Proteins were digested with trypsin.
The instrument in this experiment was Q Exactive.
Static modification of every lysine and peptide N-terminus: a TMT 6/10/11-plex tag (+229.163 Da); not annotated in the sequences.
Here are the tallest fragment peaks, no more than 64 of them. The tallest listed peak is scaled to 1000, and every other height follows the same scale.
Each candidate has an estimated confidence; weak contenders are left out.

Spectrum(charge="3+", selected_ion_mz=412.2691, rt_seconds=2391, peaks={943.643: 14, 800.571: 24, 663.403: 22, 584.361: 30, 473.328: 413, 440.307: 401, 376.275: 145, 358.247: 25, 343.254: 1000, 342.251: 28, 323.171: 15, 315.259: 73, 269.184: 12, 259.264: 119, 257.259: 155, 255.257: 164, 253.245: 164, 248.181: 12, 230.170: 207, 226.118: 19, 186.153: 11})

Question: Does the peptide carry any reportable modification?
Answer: No, there is none to report.

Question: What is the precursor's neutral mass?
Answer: It is 1233.785 Da, since (m/z − 1.00728) × 3 gives that value.

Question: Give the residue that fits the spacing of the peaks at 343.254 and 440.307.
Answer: The gap comes to 97.053. The residue that fits is proline (P), residue mass 97.053.

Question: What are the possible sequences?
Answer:
  LPPPQPK	95%

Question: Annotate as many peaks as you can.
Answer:
internal-PQ	226.118
whole tag	230.170
a1+	315.259
internal-PPQ	323.171
b1+	343.254
y1+	376.275
b2+	440.307
y2+	473.328
y3-NH3+	584.361

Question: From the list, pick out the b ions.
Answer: b1 and b2.